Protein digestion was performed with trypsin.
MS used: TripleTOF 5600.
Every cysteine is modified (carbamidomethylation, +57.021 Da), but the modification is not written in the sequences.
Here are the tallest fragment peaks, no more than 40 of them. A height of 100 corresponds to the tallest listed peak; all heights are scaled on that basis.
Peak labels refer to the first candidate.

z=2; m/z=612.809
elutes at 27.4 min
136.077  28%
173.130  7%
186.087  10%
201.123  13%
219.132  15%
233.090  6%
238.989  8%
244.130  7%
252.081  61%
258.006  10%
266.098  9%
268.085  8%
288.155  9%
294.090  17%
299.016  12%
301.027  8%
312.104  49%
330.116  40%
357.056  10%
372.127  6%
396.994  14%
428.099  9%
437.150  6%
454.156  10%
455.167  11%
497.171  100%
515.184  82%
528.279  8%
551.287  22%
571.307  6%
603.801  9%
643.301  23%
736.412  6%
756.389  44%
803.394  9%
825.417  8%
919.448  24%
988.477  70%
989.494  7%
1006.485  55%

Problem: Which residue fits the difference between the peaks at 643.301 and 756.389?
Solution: Peak-to-peak difference 113.088; matches leucine or isoleucine (L/I), residue mass 113.084.

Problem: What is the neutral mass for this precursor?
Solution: M = (m/z − 1.00728) × 2 = 1223.603 Da.

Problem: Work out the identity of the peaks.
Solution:
219.13 → y2
186.09 → b2
528.28 → b5
643.30 → b6
756.39 → b7
919.45 → b8
1006.49 → b9
201.12 → y2-H2O
288.16 → y3-H2O
988.48 → b9-H2O
551.29 → b10-H2O^2+
603.80 → p-H2O^2+
136.08 → imm. Y

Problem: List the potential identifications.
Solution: {"NADKVDIYSLS": "99%"}

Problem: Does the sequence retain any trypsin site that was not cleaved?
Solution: 1 (after K4).

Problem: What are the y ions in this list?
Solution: y2.

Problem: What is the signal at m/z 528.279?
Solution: The signal at m/z 528.279 corresponds to b5, namely the first 5 residues (NADKV), charge 1+.

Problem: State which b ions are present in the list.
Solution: b2, b5, b6, b7, b8 and b9.